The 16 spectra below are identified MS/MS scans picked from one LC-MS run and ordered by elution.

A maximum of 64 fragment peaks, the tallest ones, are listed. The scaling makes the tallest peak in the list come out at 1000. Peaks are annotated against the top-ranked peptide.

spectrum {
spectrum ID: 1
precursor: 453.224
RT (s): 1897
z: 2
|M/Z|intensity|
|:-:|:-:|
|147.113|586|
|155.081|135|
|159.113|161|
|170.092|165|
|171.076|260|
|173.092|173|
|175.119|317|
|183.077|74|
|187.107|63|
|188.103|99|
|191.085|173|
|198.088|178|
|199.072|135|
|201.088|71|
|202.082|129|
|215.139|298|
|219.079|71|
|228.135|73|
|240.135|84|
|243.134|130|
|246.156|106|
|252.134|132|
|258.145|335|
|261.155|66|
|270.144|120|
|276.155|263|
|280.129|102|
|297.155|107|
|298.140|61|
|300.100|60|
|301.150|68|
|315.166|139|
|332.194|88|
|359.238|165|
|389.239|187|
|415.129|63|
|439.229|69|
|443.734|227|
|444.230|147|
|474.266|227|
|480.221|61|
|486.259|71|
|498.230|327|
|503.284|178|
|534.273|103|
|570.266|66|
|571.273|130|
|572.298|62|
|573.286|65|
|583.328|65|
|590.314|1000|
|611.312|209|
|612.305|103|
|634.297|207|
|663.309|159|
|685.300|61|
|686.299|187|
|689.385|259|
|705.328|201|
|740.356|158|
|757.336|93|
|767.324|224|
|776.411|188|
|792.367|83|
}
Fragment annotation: 147.11 is y1; 261.16 is y2; 332.19 is y3; 534.27 is y5; 663.31 is y6; 792.37 is y7; 243.13 is b2; 315.17 is y3-NH3; 215.14 is a2
Likeliest peptide: LEEAMANK 99%

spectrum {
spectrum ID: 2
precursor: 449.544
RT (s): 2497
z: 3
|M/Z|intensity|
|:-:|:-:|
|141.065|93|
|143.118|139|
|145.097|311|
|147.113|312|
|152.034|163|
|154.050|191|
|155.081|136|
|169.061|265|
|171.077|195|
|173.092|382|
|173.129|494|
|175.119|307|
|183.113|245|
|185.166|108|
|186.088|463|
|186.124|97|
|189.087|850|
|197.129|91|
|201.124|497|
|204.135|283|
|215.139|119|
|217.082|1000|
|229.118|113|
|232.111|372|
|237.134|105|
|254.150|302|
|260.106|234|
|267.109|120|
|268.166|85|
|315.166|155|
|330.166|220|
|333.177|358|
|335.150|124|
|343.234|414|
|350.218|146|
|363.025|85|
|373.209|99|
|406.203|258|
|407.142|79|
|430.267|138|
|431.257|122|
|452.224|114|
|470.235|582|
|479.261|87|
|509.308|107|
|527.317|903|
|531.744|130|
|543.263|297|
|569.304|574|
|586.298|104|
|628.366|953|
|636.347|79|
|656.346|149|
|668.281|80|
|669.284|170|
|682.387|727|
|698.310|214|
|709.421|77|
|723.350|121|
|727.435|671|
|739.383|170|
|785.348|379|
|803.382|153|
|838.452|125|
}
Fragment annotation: 175.12 is y1; 406.20 is y4; 543.26 is y5; 656.35 is y6; 803.38 is y7; 531.74 is y9^2+; 186.09 is b2; 739.38 is y7-CH4SO; 838.45 is y8-CH4SO; 169.06 is b2-NH3
Likeliest peptide: GQVC[Carbamidomethyl]VM[Oxidation]IHSGSR 90%

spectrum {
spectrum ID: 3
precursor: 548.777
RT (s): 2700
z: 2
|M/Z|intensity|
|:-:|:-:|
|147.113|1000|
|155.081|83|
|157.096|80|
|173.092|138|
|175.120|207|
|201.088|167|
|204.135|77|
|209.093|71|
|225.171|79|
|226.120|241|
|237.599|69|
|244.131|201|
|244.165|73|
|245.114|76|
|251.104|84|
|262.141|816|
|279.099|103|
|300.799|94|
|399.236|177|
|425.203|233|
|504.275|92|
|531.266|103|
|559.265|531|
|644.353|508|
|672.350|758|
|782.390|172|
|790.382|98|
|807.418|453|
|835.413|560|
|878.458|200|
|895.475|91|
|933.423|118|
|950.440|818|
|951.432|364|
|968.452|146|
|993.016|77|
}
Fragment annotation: 147.11 is y1; 262.14 is y2; 425.20 is y3; 399.24 is b3; 559.27 is b4; 672.35 is b5; 835.41 is b6; 950.44 is b7; 244.13 is y2-H2O; 245.11 is y2-NH3; 644.35 is a5; 807.42 is a6; 251.10 is internal-YD-CO; 279.10 is internal-YD
Likeliest peptide: RLEC[Carbamidomethyl]LYDK 98%

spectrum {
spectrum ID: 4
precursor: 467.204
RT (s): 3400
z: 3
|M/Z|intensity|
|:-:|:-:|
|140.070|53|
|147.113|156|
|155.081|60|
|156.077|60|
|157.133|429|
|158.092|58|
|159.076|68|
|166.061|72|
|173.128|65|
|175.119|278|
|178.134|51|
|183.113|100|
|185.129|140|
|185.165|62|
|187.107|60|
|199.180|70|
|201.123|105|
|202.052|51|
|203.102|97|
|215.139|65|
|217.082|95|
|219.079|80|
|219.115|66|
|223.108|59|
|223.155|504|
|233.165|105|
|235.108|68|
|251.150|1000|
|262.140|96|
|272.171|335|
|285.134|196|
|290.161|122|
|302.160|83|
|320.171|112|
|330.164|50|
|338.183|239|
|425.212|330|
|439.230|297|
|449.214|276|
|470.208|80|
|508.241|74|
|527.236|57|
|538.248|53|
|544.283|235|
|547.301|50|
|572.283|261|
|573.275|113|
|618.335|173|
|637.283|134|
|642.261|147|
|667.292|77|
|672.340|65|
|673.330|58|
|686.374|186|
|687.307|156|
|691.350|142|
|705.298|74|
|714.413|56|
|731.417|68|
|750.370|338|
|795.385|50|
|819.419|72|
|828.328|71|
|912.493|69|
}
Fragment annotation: 175.12 is y1; 338.18 is y2; 425.21 is y3; 572.28 is y4; 687.31 is y5; 285.13 is b2; 470.21 is b5; 527.24 is b6; 642.26 is b7; 828.33 is b9; 158.09 is y1-NH3; 320.17 is y2-H2O
Likeliest peptide: FHGGAGDADFSYR 99%

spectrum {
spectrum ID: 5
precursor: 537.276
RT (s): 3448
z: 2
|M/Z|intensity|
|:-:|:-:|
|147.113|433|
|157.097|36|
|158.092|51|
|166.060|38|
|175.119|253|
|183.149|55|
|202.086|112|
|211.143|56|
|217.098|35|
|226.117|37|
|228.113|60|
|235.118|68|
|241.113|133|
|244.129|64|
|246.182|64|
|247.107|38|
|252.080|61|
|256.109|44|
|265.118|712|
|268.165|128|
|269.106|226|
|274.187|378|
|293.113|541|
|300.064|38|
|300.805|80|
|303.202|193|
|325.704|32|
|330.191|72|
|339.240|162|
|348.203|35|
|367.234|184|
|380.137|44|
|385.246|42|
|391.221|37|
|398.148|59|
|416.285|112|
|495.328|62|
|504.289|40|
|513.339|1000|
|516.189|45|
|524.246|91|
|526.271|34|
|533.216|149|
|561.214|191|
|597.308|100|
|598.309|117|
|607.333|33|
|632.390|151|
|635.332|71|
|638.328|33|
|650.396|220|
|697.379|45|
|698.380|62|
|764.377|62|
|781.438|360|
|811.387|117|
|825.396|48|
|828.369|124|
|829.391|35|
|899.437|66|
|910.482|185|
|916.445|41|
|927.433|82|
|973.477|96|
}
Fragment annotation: 147.11 is y1; 246.18 is y2; 303.20 is y3; 416.29 is y4; 513.34 is y5; 650.40 is y6; 325.70 is y6^2+; 781.44 is y7; 391.22 is y7^2+; 910.48 is y8; 293.11 is b2; 561.21 is b4; 828.37 is b7; 927.43 is b8; 265.12 is a2; 533.22 is a4; 899.44 is a8; 157.10 is internal-GV; 183.15 is internal-PL-CO; 211.14 is internal-PL; 235.12 is internal-HP; 241.11 is internal-MH-CO; 268.17 is internal-PLG; 269.11 is internal-MH; 348.20 is internal-HPL; 367.23 is internal-PLGV; 380.14 is internal-EMH-H2O; 398.15 is internal-EMH
Likeliest peptide: YEMHPLGVK 99%

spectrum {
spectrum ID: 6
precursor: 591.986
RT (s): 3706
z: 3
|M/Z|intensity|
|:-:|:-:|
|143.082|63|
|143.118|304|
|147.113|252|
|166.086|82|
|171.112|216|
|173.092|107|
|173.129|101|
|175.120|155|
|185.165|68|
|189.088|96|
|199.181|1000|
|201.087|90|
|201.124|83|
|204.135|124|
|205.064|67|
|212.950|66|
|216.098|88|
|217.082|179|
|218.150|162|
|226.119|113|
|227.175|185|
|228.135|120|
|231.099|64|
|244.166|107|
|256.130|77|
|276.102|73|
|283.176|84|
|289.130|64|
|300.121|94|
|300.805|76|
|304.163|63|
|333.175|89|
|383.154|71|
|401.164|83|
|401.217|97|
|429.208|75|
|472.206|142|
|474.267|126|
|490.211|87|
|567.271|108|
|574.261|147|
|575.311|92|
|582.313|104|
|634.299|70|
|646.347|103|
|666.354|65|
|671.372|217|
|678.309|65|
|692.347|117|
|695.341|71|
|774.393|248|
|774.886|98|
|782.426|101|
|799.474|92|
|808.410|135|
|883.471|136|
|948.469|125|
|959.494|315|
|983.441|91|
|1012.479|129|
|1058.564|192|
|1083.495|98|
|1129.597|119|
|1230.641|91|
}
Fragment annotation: 147.11 is y1; 218.15 is y2; 671.37 is y6; 799.47 is y7; 959.49 is y8; 1058.56 is y9; 1129.60 is y10; 1230.64 is y11; 666.35 is y12^2+; 774.39 is y14^2+; 227.18 is b2; 201.12 is y2-NH3; 782.43 is y7-NH3; 199.18 is a2
Likeliest peptide: LISETTAVC[Carbamidomethyl]KPEQVAK 99%
Another precursor seems to contribute: VAGM[Oxidation]LQSFEGK, charge 2, m/z 591.80; its peaks: 171.11 is b2; 204.14 is y2; 228.14 is b3; 333.18 is y3; 695.34 is y6; 1012.48 is y9

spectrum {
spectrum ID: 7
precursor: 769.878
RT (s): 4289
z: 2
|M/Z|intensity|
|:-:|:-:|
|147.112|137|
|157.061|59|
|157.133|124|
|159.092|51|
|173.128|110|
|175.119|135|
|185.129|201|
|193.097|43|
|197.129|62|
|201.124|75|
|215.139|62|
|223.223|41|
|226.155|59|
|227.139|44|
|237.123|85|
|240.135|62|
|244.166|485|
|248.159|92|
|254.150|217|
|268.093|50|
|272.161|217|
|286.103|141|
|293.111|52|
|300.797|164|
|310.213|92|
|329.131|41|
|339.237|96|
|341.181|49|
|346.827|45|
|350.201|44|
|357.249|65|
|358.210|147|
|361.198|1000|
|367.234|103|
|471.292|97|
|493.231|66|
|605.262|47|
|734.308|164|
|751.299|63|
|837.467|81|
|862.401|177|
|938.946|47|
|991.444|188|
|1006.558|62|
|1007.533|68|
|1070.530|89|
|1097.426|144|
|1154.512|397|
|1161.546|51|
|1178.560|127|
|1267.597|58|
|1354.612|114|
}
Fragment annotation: 175.12 is y1; 361.20 is y2; 605.26 is y4; 734.31 is y5; 862.40 is y6; 991.44 is y7; 1154.51 is y8; 1267.60 is y9; 1354.61 is y10; 185.13 is b2; 272.16 is b3; 1178.56 is b10; 254.15 is b3-H2O; 367.23 is b4-H2O; 1161.55 is b10-NH3; 157.13 is a2; 244.17 is a3; 173.13 is internal-SI-CO; 201.12 is internal-SI; 293.11 is internal-YE; 493.23 is internal-SIYE; 159.09 is W immonium
Likeliest peptide: LASIYEKEEDWR 99%

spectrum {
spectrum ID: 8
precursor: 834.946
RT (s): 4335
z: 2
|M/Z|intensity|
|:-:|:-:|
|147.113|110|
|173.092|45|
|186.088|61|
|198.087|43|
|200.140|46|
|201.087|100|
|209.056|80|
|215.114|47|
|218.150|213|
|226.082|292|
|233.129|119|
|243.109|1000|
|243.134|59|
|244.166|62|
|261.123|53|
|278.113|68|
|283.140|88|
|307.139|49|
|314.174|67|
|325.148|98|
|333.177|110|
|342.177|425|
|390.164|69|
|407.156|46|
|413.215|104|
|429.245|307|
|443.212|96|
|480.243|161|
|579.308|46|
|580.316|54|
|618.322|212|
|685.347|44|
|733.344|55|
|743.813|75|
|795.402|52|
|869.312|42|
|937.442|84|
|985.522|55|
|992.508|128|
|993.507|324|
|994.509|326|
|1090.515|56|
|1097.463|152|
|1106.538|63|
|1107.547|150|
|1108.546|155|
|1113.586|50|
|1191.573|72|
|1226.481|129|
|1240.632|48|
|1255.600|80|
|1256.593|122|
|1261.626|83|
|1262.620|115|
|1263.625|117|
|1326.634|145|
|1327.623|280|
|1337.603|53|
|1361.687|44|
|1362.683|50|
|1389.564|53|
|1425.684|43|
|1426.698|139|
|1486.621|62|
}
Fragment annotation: 147.11 is y1; 429.25 is y4; 985.52 is y9; 1113.59 is y10; 201.09 is b2; 314.17 is b3; 443.21 is b4; 1240.63 is b11; 173.09 is a2
Likeliest peptide: AELEIQKDALEPGQK 90%

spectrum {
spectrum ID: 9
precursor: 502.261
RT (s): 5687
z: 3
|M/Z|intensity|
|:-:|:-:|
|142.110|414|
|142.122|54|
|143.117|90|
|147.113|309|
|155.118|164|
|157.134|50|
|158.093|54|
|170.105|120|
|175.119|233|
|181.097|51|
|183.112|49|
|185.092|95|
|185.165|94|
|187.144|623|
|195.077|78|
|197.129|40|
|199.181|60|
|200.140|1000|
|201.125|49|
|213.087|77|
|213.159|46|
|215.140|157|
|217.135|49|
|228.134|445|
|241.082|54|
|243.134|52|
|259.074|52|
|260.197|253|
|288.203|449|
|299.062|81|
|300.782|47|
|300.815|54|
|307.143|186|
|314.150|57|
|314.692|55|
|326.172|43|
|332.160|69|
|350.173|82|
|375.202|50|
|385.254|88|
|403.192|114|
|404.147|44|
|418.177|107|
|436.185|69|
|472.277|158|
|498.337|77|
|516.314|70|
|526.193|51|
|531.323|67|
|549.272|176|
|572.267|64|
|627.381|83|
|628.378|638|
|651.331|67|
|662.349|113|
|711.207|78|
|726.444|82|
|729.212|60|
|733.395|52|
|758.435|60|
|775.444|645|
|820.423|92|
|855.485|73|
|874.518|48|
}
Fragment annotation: 147.11 is y1; 307.14 is y2; 436.19 is y3; 549.27 is y4; 662.35 is y5; 733.40 is y6; 820.42 is y7; 572.27 is b5; 418.18 is y3-H2O
Likeliest peptide: DKAQELSALLEC[Carbamidomethyl]K 90%

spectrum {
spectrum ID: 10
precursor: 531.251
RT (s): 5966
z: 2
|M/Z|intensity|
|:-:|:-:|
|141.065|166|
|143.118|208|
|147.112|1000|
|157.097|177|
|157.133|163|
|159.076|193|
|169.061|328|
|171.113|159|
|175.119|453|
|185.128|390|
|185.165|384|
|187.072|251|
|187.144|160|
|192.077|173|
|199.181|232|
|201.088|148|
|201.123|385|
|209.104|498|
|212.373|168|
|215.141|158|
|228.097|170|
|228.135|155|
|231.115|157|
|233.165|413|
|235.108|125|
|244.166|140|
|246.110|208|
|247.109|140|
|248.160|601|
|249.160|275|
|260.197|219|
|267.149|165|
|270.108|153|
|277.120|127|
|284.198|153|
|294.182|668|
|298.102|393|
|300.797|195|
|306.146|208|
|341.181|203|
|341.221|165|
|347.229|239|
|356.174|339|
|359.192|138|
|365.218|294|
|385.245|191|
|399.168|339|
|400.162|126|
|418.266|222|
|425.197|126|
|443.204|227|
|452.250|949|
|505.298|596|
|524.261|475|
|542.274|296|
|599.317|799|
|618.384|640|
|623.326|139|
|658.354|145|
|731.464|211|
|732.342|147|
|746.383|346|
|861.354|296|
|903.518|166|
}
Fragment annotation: 147.11 is y1; 294.18 is y2; 365.22 is y3; 452.25 is y4; 599.32 is y5; 746.38 is y6; 187.07 is b2; 169.06 is b2-H2O; 298.10 is b3-H2O; 159.08 is a2; 306.15 is internal-FSA
Likeliest peptide: EGEFFSAFK 99%

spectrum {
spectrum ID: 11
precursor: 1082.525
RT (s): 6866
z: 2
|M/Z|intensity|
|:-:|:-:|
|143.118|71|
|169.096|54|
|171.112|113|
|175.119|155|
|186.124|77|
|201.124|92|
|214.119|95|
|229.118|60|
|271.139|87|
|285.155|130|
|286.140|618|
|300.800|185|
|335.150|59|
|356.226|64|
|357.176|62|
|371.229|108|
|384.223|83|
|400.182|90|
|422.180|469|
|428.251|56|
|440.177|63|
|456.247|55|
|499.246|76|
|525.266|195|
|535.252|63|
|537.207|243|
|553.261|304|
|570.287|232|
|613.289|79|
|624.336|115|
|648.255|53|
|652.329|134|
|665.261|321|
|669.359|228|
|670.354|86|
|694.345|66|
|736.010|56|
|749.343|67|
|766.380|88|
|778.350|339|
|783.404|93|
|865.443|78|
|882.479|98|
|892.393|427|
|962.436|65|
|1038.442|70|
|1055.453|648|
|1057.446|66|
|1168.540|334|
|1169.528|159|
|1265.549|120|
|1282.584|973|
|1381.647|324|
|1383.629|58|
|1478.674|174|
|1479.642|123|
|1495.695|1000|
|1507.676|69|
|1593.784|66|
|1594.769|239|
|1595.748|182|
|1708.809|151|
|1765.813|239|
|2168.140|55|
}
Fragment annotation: 175.12 is y1; 335.15 is y2; 422.18 is y3; 537.21 is y4; 665.26 is y5; 778.35 is y6; 892.39 is y7; 1055.45 is y8; 1168.54 is y9; 1282.58 is y10; 1381.65 is y11; 1495.70 is y12; 1594.77 is y13; 1708.81 is y14; 1765.81 is y15; 171.11 is b2; 286.14 is b3; 456.25 is b5; 570.29 is b6; 669.36 is b7; 783.40 is b8; 882.48 is b9; 1038.44 is y8-NH3; 1265.55 is y10-NH3; 1478.67 is y12-NH3; 553.26 is b6-NH3; 652.33 is b7-NH3; 766.38 is b8-NH3; 865.44 is b9-NH3; 143.12 is a2; 428.25 is a5; 186.12 is internal-NV-CO; 201.12 is internal-DL-CO; 214.12 is internal-NV; 229.12 is internal-DL; 271.14 is internal-GNV; 285.16 is internal-LGN; 357.18 is internal-LQD; 384.22 is internal-LGNV; 400.18 is internal-DLGN
Likeliest peptide: VADLGNVNVNLYNLQDSC[Carbamidomethyl]R 99%

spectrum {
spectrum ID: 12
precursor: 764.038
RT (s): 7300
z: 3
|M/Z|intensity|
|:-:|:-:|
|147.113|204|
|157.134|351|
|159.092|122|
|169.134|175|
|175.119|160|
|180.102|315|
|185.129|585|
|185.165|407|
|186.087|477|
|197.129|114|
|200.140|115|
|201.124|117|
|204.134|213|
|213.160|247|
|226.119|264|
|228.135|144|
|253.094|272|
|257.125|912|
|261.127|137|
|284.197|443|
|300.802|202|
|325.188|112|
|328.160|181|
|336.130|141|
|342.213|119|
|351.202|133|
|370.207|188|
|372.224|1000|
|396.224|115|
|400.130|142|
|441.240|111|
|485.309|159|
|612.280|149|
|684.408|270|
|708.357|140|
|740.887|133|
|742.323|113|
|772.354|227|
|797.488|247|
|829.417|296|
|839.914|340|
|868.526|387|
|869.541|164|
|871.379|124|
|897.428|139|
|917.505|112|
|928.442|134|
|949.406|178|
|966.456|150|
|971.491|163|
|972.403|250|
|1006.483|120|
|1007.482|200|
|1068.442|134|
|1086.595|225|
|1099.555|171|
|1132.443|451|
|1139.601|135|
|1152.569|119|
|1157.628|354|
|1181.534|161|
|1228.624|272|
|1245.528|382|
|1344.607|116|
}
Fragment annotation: 147.11 is y1; 204.13 is y2; 351.20 is y3; 839.91 is y14^2+; 897.43 is y15^2+; 213.16 is b2; 612.28 is b5; 185.17 is a2
Likeliest peptide: VIM[Oxidation]HDPFAMRPFFGYNFGK 90%

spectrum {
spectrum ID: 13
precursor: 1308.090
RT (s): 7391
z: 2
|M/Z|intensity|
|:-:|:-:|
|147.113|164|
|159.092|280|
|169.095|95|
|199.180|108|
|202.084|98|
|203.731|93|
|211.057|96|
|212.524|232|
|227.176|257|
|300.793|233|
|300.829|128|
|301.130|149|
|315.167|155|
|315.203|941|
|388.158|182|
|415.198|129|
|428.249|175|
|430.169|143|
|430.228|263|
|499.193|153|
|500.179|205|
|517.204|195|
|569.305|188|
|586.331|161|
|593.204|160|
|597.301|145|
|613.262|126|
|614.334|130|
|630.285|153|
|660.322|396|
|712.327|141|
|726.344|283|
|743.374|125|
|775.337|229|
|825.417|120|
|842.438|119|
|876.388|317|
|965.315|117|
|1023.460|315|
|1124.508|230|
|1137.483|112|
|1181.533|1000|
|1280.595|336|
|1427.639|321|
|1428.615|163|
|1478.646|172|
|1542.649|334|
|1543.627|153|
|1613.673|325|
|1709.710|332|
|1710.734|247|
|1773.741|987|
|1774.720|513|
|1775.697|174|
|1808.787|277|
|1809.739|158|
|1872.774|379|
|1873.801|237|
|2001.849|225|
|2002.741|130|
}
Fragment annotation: 147.11 is y1; 315.20 is y3; 430.23 is y4; 660.32 is y6; 775.34 is y7; 876.39 is y8; 1023.46 is y9; 1124.51 is y10; 1181.53 is y11; 1280.60 is y12; 1427.64 is y13; 1542.65 is y14; 1613.67 is y15; 1773.74 is y16; 1872.77 is y17; 2001.85 is y18; 227.18 is b2; 428.25 is b4; 614.33 is b5; 743.37 is b6; 842.44 is b7; 1808.79 is y17-CH4SO; 597.30 is b5-NH3; 726.34 is b6-NH3; 825.42 is b7-NH3; 199.18 is a2; 586.33 is a5; 301.13 is internal-NW; 315.17 is internal-LSN; 388.16 is internal-SNW; 415.20 is internal-WEV; 430.17 is internal-NWE; 517.20 is internal-SNWE; 159.09 is W immonium
Likeliest peptide: LLSNWEVC[Carbamidomethyl]ADM[Oxidation]VGTFTDTEDPAK 99%

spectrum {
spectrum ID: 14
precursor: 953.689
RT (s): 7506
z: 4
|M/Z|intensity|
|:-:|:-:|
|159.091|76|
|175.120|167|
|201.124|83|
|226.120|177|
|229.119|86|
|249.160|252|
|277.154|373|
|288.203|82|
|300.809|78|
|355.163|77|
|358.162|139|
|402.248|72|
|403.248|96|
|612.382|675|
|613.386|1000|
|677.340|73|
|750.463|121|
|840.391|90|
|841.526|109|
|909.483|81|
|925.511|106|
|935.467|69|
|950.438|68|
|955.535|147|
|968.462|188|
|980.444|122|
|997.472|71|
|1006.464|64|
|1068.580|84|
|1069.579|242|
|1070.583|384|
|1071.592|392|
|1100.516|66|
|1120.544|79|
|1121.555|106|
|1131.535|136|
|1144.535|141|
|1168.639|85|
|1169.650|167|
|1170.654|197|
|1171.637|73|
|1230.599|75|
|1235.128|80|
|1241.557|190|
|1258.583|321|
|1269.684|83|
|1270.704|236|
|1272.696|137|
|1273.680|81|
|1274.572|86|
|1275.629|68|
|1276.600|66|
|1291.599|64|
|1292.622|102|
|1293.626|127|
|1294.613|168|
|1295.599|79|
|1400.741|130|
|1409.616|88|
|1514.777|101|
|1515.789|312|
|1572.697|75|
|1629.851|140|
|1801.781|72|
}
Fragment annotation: 677.34 is y6; 968.46 is y9; 1131.54 is y10; 1294.61 is y11; 1409.62 is y12; 1572.70 is y13; 950.44 is y16^2+; 1100.52 is y19^2+; 997.47 is b8; 1144.54 is b9; 1258.58 is b10; 1006.46 is b17^2+; 1120.54 is b19^2+; 980.44 is b8-NH3; 1241.56 is b10-NH3; 159.09 is W immonium
Likeliest peptide: QGWERPGWFNPQETAQVLDYDYYGAYGHQAHK 90%

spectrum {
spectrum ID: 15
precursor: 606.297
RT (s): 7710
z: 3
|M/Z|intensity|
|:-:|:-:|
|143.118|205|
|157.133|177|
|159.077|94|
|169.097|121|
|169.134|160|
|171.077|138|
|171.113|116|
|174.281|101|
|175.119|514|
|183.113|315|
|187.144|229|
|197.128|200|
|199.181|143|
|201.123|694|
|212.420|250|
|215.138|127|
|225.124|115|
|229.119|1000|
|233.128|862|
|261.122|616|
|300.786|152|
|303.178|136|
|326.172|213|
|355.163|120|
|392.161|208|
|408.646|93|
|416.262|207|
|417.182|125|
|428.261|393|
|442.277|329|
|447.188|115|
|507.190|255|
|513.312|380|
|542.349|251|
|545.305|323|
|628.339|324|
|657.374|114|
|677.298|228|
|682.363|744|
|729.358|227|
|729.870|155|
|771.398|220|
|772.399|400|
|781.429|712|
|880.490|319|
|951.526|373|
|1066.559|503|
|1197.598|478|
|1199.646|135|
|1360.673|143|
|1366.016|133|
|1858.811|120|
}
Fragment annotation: 175.12 is y1; 303.18 is y2; 416.26 is y3; 545.31 is y4; 682.36 is y5; 781.43 is y6; 880.49 is y7; 951.53 is y8; 1066.56 is y9; 1197.60 is y10; 1360.67 is y11; 729.36 is y12^2+; 229.12 is b2; 201.12 is a2; 143.12 is internal-AV-CO; 171.11 is internal-AV; 233.13 is internal-PY-CO; 261.12 is internal-PY; 392.16 is internal-MPY; 417.18 is internal-MDAV; 507.19 is internal-DMPY; 677.30 is internal-PYMDAV
Likeliest peptide: LDMPYMDAVVHEIQR 99%

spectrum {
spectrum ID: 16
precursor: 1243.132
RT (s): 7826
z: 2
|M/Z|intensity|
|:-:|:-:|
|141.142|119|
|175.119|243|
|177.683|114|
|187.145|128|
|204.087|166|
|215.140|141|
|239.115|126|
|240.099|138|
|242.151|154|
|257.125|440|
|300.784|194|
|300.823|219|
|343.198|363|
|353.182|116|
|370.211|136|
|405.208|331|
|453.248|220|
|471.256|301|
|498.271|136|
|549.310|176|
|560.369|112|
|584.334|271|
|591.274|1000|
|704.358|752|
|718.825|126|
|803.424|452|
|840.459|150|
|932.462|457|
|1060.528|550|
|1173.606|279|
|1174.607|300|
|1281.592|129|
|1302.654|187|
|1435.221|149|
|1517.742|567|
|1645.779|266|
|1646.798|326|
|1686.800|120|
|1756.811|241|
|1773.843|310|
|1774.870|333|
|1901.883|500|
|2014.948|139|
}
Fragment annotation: 175.12 is y1; 405.21 is y3; 591.27 is y5; 704.36 is y6; 803.42 is y7; 932.46 is y8; 1060.53 is y9; 1173.61 is y10; 1302.65 is y11; 1517.74 is y13; 1645.78 is y14; 1773.84 is y15; 215.14 is b2; 343.20 is b3; 471.26 is b4; 584.33 is b5; 840.46 is b7; 1756.81 is y15-NH3; 453.25 is b4-H2O; 187.15 is a2; 242.15 is internal-LQ; 257.13 is internal-QQ; 370.21 is internal-LQQ; 1174.61 is y10 M+1
Likeliest peptide: TLQQLQQQSQELQEVLGETER 99%

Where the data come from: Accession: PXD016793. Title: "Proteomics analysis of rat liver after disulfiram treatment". The sample originates from Rattus norvegicus. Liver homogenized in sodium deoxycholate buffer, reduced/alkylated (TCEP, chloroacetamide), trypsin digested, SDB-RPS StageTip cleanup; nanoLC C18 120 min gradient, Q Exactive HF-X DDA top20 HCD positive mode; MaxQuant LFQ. Recorded for this sample: strain: Sprague-Dawley; material: liver; treatment: none (standard diet alone); dose: 0 mg/kg body weight; medium: standard diet; time: 12 weeks. Digest: trypsin. The spectra were recorded with HCD fragmentation.